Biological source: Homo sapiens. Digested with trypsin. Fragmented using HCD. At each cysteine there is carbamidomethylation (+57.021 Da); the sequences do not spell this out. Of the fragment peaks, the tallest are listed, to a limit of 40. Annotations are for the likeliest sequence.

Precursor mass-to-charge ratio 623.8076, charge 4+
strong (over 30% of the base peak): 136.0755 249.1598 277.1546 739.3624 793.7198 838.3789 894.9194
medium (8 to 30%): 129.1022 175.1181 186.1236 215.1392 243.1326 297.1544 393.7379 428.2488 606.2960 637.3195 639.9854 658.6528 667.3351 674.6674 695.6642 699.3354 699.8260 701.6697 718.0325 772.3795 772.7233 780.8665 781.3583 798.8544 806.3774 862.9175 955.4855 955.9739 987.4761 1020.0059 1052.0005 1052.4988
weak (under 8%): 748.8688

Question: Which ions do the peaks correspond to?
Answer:
ion	m/z
a2	249.16
Imm-Y	136.08
y18(3+)	739.36
y14(2+)	894.92
b2	277.15
y13(2+)	838.38
y19(3+)	793.72
internal GK	186.12
y16(3+)	658.65
y17(3+)	701.67
y12(2+)	780.87
y17(2+) M+1	1052.50
y16(2+)	987.48
y6(2+)	393.74
y14-CH4SO(2+)	862.92
y11(2+)	699.34
y13-CH4SO(2+)	806.38
y17(2+)	1052.00
internal LE-CO	215.14
internal LE	243.13
internal LEGK	428.25
y11-CH4SO(2+)	667.34
y17-CH4SO(2+)	1020.01
y1	175.12
y9(2+)	606.30
y12-CH4SO(2+)	748.87

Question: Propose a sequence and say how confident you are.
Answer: {"IYLEGKIDYGEYM(+15.99)DKNNVRR": "99%"}

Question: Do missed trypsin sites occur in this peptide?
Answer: 3 left uncut: after K6, K15 and R19.

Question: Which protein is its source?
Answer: Single-stranded DNA-binding protein, mitochondrial (SSBP1, Q04837), residues 108 to 127.

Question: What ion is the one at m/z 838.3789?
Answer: That peak, m/z 838.3789, is y13(2+): the last 13 residues (DYGEYMDKNNVRR), charge 2+.

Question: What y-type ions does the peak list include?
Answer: y1, y6, y9, y11, y12, y13, y14, y16, y17, y18 and y19.